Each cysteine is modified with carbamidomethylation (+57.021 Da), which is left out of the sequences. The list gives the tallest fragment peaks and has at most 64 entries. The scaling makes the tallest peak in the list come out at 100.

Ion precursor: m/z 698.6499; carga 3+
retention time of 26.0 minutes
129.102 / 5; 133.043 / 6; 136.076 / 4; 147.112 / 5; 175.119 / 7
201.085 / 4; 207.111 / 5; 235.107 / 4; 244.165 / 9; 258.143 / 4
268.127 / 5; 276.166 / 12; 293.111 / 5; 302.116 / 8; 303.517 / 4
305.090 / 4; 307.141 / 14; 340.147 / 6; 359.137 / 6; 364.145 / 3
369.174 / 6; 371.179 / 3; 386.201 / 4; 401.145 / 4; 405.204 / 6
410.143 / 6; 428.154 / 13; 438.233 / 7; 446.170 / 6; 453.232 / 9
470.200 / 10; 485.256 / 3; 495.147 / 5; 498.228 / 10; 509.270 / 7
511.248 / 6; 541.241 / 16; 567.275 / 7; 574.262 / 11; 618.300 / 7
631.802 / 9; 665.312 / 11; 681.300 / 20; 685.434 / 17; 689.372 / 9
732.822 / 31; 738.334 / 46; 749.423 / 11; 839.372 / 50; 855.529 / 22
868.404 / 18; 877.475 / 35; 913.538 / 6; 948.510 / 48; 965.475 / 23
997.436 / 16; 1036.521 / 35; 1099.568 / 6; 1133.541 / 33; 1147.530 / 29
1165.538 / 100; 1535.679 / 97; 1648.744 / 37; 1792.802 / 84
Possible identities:
- [+27.9949]-ICGSIASDEGRHEIAYCK [85%]
PTMs: formylation on the N-terminus; Formula: C86H136N26O31S2; Precursor mass error: -1.3 ppm; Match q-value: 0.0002; Source protein: Uncharacterized protein (CHLRE_17g701700v5, A8IQB8); Protein positions: 252-269; Organism: Chlamydomonas reinhardtii; Precursor neutral mass: 2092.928 Da
Peaks accounted for:
* 129.10 = y1-H2O
* 133.04 = immonium C(cam)
* 136.08 = immonium Y
* 147.11 = y1
* 258.14 = GSI internal
* 302.12 = b2
* 305.09 = CGS internal
* 307.14 = y2
* 359.14 = b3
* 428.15 = b4-H2O
* 446.17 = b4
* 470.20 = y3
* 541.24 = y4
* 567.28 = y9++
* 631.80 = y10++
* 732.82 = y12++
* 868.40 = y15++
* 1133.54 = y9
* 1535.68 = y13
* 1648.74 = y14
* 1792.80 = y16

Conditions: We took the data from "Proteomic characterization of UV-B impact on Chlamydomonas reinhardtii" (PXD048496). The analysed material came from Chlamydomonas reinhardtii. Sample conditions: material: cells, membrane-enriched pellet; treatment: control (UV-B blocked); time: 16 h; medium: High Salt Medium. enzyme=trypsin. The data come from Q Exactive HF.